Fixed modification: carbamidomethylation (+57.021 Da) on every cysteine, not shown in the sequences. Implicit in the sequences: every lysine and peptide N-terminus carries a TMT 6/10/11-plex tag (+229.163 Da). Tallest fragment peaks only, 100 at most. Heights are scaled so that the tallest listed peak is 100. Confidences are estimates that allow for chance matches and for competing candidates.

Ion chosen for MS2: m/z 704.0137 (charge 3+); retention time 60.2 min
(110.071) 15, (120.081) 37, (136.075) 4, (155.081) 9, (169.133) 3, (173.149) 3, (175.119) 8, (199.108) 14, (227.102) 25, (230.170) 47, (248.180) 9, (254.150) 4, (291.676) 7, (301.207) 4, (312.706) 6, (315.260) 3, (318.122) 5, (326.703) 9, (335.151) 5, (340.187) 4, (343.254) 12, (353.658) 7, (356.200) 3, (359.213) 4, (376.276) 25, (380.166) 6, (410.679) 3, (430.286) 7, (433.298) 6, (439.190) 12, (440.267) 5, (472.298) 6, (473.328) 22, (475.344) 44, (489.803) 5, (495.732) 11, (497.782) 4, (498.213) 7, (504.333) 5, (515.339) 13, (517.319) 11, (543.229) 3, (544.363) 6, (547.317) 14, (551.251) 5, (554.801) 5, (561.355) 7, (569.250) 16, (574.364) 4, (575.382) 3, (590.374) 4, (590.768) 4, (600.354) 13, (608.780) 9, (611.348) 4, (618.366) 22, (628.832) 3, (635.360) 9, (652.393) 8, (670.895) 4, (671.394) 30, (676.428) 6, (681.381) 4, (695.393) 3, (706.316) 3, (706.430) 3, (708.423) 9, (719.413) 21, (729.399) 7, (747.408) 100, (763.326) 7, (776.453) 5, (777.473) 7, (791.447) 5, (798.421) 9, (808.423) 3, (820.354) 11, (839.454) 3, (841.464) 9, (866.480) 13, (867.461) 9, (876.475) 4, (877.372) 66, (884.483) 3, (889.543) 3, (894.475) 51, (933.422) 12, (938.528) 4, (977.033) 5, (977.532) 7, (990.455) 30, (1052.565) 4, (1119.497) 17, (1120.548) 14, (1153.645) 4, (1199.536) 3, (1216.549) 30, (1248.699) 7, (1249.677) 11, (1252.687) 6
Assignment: LSSTEFPELGGGHAYCR
Confidence: near certain
PTMs: only the fixed ones
Elemental formula: C89[13C]4H141N24[15N]O29S
Monoisotopic mass: 2109.0152 Da
Precursor mass error: +1.9 ppm
Intensity explained: 59%
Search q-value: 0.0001
Protein match: Tyrosine-protein kinase transmembrane receptor ROR2 (Ror2, Q9Z138)
Location: 350-366
Protein's organism: Mus musculus
Observed mass: 2109.019 Da
Residues the ladder does not order: none
Fragment assignments: {"y1": 175.119, "y2": 335.151, "y3": 498.213, "y4": 569.250, "y5": 706.316, "y5++": 353.658, "y6": 763.326, "y7": 820.354, "y7++": 410.679, "y8": 877.372, "y8++": 439.190, "y9": 990.455, "y9++": 495.732, "y10": 1119.497, "y11": 1216.549, "y11++": 608.780, "b1": 343.254, "b2": 430.286, "b3": 517.319, "b4": 618.366, "b5": 747.408, "b6": 894.475, "y2-NH3": 318.122, "y10-H2O++": 551.251, "y11-NH3": 1199.536, "b4-H2O": 600.354, "b5-H2O": 729.399, "a1": 315.260, "a4": 590.374, "a5": 719.413, "a6": 866.480, "PE-CO internal": 199.108, "PE internal": 227.102, "PEL internal": 340.187, "immonium H": 110.071, "immonium F": 120.081, "immonium Y": 136.075, "intact tag": 230.170}

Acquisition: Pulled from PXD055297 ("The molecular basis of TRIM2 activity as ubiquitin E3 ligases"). The study covers Homo sapiens and Mus musculus. Sample details: method: TMT isobaric labelling, high pH reversed-phase fractionation, nanoLC-MS/MS DDA; fraction: fraction 11. The proteins had been digested by trypsin. MS/MS fragmentation: HCD.